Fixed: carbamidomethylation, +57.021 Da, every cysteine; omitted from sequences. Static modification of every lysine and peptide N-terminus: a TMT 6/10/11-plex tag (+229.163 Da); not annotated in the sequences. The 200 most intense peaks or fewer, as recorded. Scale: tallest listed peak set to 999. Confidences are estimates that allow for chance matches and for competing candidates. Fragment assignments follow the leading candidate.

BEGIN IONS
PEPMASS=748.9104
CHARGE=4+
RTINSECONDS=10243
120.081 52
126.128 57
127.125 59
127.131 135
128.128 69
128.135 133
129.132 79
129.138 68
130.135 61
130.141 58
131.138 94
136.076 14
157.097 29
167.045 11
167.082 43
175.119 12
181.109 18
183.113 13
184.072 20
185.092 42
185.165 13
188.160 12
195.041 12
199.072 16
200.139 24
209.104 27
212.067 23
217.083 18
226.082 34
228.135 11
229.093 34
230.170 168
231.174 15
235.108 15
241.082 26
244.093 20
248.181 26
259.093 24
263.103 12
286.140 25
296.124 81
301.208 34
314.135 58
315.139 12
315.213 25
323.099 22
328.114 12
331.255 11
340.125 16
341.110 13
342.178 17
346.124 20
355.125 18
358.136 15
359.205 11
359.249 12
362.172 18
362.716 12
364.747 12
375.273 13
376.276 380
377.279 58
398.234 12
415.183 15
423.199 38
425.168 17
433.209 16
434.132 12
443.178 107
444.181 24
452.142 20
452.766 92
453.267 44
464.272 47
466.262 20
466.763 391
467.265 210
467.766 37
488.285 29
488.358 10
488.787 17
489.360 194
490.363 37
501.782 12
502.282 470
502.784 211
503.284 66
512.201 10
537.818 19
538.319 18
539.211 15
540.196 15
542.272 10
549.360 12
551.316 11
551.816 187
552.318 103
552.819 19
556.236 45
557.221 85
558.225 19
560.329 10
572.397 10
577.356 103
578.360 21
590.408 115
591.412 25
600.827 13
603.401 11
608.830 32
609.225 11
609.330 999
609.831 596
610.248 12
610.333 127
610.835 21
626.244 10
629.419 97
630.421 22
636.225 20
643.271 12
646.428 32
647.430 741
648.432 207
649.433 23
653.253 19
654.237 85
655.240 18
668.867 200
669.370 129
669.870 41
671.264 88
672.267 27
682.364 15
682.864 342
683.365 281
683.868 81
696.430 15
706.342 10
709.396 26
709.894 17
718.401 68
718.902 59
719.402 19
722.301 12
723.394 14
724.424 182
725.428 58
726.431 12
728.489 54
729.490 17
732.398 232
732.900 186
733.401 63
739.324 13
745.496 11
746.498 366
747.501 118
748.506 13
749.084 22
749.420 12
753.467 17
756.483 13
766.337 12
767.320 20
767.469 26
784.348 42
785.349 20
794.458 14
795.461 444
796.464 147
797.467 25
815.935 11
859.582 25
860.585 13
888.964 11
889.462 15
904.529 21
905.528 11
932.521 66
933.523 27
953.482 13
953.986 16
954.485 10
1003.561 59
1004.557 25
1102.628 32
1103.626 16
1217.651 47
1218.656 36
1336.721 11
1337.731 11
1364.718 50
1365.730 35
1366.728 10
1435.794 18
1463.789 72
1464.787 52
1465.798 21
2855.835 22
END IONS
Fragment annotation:
- imm(F), 120.081
- reporter, 126.128
- reporter, 127.125
- reporter, 127.131
- reporter, 128.128
- reporter, 128.135
- reporter, 129.132
- reporter, 129.138
- reporter, 130.135
- reporter, 130.141
- reporter, 131.138
- imm(Y), 136.076
- internal-VG, 157.097
- internal-PS-H2O, 167.082
- internal-AH-CO, 181.109
- internal-PS, 185.092
- internal-SE-H2O, 199.072
- internal-NL-CO, 200.139
- internal-AH, 209.104
- internal-SE, 217.083
- internal-EN-H2O, 226.082
- internal-NL, 228.135
- internal-NN, 229.093
- tag ion, 230.170
- tag ion iso1, 231.174
- internal-DF-CO, 235.108
- internal-EE-H2O, 241.082
- internal-EN, 244.093
- internal-EE, 259.093
- internal-DF, 263.103
- internal-AVD, 286.140
- internal-PSE-H2O, 296.124
- b(1), 301.208
- internal-PSE, 314.135
- internal-PSE iso1, 315.139
- y(4)-H2O²⁺, 315.213
- internal-SEE-H2O, 328.114
- internal-ENN-H2O, 340.125
- internal-NNL, 342.178
- internal-SEE, 346.124
- internal-ENN, 358.136
- y(1)-NH3, 359.249
- internal-VDF, 362.172
- y(5)-H2O²⁺, 364.747
- y(1), 376.276
- y(1) iso1, 377.279
- internal-HAVD, 423.199
- internal-AVDF, 433.209
- internal-PSEE, 443.178
- internal-PSEE iso1, 444.181
- b(2), 464.272
- b(6)²⁺, 466.763
- b(6)²⁺ iso1, 467.265
- b(6)²⁺ iso2, 467.766
- y(2), 489.360
- y(2) iso1, 490.363
- b(7)²⁺, 502.282
- b(7)²⁺ iso1, 502.784
- b(7)²⁺ iso2, 503.284
- a(3), 549.360
- b(8)²⁺, 551.816
- b(8)²⁺ iso1, 552.318
- b(8)²⁺ iso2, 552.819
- internal-PSEEN, 557.221
- internal-PSEEN iso1, 558.225
- y(3)-H2O, 572.397
- b(3), 577.356
- b(3) iso1, 578.360
- y(3), 590.408
- y(3) iso1, 591.412
- b(9)²⁺, 609.330
- b(9)²⁺ iso1, 609.831
- b(9)²⁺ iso2, 610.333
- b(9)²⁺ iso3, 610.835
- y(4)-H2O, 629.419
- y(4)-H2O iso1, 630.421
- y(4), 647.430
- y(4) iso1, 648.432
- y(4) iso2, 649.433
- internal-PSEENN, 671.264
- internal-PSEENN iso1, 672.267
- b(10)²⁺, 682.864
- b(10)²⁺ iso1, 683.365
- b(10)²⁺ iso2, 683.868
- a(4), 696.430
- b(11)-H2O²⁺, 723.394
- b(4), 724.424
- b(4) iso1, 725.428
- b(4) iso2, 726.431
- y(5)-H2O, 728.489
- y(5)-H2O iso1, 729.490
- b(11)²⁺, 732.398
- b(11)²⁺ iso1, 732.900
- b(11)²⁺ iso2, 733.401
- y(5), 746.498
- y(5) iso1, 747.501
- y(5) iso2, 748.506
- a(5), 767.469
- b(5), 795.461
- b(5) iso1, 796.464
- b(5) iso2, 797.467
- y(6), 859.582
- y(6) iso1, 860.585
- b(14)²⁺, 888.964
- b(14)²⁺ iso1, 889.462
- a(6), 904.529
- a(6) iso1, 905.528
- b(6), 932.521
- b(6) iso1, 933.523
- b(15)²⁺, 953.482
- b(15)²⁺ iso1, 953.986
- b(15)²⁺ iso2, 954.485
- b(7), 1003.561
- b(7) iso1, 1004.557
- b(8), 1102.628
- b(8) iso1, 1103.626
- b(9), 1217.651
- b(9) iso1, 1218.656
- a(10), 1336.721
- a(10) iso1, 1337.731
- b(10), 1364.718
- b(10) iso1, 1365.730
- b(10) iso2, 1366.728
- a(11), 1435.794
- b(11), 1463.789
- b(11) iso1, 1464.787
- b(11) iso2, 1465.798
Putative peptide: AYLFAHAVDFVPSEENNLVGTLK (0.99)
Calculated mass: 2991.6112 Da | Matched intensity: 86% | Backbone bonds with an ion: 19 of 22 | From protein: Pre-rRNA-processing protein TSR1 homolog (TSR1, Q2NL82) | Organism: Homo sapiens

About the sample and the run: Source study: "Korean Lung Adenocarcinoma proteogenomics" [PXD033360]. Organism of origin: Homo sapiens. Sample details: material: lung tissue; clinical group: never-smoker lung adenocarcinoma without EGFR or ALK alteration; extract: tryptic peptides, high-pH reversed-phase fraction, global proteome; fraction: 14. Enzyme: trypsin. Spectra from Q Exactive, fragmentation method HCD.